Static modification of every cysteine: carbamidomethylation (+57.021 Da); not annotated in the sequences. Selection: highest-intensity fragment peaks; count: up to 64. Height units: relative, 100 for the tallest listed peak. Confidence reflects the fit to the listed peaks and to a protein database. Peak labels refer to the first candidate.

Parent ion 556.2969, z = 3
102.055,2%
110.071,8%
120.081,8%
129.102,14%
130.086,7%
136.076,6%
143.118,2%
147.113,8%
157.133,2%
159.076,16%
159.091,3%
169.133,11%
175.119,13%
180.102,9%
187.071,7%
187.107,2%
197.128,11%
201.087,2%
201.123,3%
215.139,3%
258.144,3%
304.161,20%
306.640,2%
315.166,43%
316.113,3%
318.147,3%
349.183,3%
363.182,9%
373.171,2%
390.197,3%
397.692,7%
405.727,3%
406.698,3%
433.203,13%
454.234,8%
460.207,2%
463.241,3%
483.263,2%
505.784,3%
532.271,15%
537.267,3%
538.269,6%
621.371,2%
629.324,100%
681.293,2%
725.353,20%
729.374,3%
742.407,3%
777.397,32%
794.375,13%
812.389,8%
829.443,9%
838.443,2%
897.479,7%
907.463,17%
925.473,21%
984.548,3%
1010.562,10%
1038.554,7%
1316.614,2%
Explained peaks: 175.12 y1 +R, 304.16 y2 +E, 433.20 y3 +E, 532.27 y4 +V, 629.32 y5 +P, 315.17 y5^2, 742.41 y6 +I, 829.44 y7 +S, 777.40 y13^2, 725.35 b6, 363.18 b6^2, 838.44 b7 +I, 925.47 b8 +S, 463.24 b8^2, 1038.55 b9 +I, 907.46 b8-H2O, 454.23 b8-H2O^2, 897.48 a8, 1010.56 a9, 169.13 int(PV-CO), 197.13 int(PV), 201.12 int(IS), 102.06 imm E
Plausible peptides: {"IPNRDEISIPVEER": 0.99}
Mods: none
Chemical formula: C71H119N21O25
Precursor error: +0.2 ppm
Share of listed intensity explained: 68%
Backbone bonds with an ion: 9 of 13
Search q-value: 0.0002

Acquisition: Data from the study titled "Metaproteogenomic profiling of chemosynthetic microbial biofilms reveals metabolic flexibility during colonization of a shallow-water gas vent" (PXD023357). Sample details: organism: microbial mat metagenome (Epsilon- and Gammaproteobacteria); material: filamentous microbial biofilm; setting: shallow-water marine gas vent, about 3 m depth; extract: total protein, Laemmli buffer and urea, in-gel trypsin digest; method: label-free nanoLC-MS/MS, C18, Q Exactive HF, data-dependent acquisition. Digestion: trypsin.